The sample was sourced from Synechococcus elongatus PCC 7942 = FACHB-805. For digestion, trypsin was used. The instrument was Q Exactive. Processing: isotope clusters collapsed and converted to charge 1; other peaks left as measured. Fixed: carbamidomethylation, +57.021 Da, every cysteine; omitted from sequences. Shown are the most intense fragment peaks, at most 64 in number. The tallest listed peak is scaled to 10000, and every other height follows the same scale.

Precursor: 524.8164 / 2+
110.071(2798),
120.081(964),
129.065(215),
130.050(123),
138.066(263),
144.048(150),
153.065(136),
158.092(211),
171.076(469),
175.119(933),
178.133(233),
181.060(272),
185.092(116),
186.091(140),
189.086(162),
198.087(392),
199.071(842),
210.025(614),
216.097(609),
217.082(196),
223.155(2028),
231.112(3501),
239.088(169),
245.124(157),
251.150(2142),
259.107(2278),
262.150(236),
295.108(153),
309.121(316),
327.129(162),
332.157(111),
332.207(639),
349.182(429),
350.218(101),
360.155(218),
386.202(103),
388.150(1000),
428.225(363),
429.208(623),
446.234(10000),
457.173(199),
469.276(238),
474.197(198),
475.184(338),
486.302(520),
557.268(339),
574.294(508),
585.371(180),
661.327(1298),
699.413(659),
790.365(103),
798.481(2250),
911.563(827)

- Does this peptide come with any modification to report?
  No.

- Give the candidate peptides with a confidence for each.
  HLVNVPLTR - very high, 99%

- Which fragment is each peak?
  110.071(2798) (H immonium),
120.081(964) (?),
129.065(215) (?),
130.050(123) (?),
138.066(263) (?),
144.048(150) (?),
153.065(136) (?),
158.092(211) (y1-17),
171.076(469) (?),
175.119(933) (y1),
178.133(233) (?),
181.060(272) (?),
185.092(116) (?),
186.091(140) (?),
189.086(162) (?),
198.087(392) (?),
199.071(842) (?),
210.025(614) (?),
216.097(609) (?),
217.082(196) (?),
223.155(2028) (a2),
231.112(3501) (?),
239.088(169) (?),
245.124(157) (?),
251.150(2142) (b2),
259.107(2278) (?),
262.150(236) (?),
295.108(153) (?),
309.121(316) (?),
327.129(162) (?),
332.157(111) (?),
332.207(639) (b3-18),
349.182(429) (?),
350.218(101) (b3),
360.155(218) (?),
386.202(103) (?),
388.150(1000) (?),
428.225(363) (?),
429.208(623) (?),
446.234(10000) (?),
457.173(199) (?),
469.276(238) (y4-17),
474.197(198) (?),
475.184(338) (?),
486.302(520) (y4),
557.268(339) (?),
574.294(508) (?),
585.371(180) (y5),
661.327(1298) (?),
699.413(659) (y6),
790.365(103) (?),
798.481(2250) (y7),
911.563(827) (y8)